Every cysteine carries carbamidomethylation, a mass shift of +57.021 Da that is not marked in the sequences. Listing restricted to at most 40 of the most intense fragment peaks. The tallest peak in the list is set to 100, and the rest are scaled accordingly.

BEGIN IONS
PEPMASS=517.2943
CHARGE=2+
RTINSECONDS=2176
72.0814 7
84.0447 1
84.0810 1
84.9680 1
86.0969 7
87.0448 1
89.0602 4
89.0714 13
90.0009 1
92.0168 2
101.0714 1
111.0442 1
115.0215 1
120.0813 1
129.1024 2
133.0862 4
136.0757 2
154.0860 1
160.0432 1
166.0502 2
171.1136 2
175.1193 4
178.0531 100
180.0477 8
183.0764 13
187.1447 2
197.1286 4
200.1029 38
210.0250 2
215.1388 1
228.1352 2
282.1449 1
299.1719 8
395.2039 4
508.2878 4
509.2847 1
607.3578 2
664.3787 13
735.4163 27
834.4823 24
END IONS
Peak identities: 175.12: y1 | 395.20: y3 | 508.29: y4 | 607.36: y5 | 664.38: y6 | 735.42: y7 | 834.48: y8 | 200.10: b2 | 299.17: b3 | 183.08: b2-17 | 282.14: b3-17 | 171.11: VA internal | 228.14: QV internal | 72.08: immonium V | 84.04: immonium Q-17 | 86.10: immonium L/I | 101.07: immonium Q | 136.08: immonium Y
Putative IDs: {"AQVAGVLGYR": "confident, 99%"}
Mods: none
Chemical formula: C46H76N14O13
Cleavages seen: 7 of 9
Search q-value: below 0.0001
Protein's organism: Amycolatopsis mediterranei
Neutral mass: 1032.574 Da

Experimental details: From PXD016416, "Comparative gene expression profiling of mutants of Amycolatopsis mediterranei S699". Organism: Amycolatopsis mediterranei S699. The sample: material: cells. Enzyme used for proteolysis: trypsin. For these measurements the instrument was Q Exactive.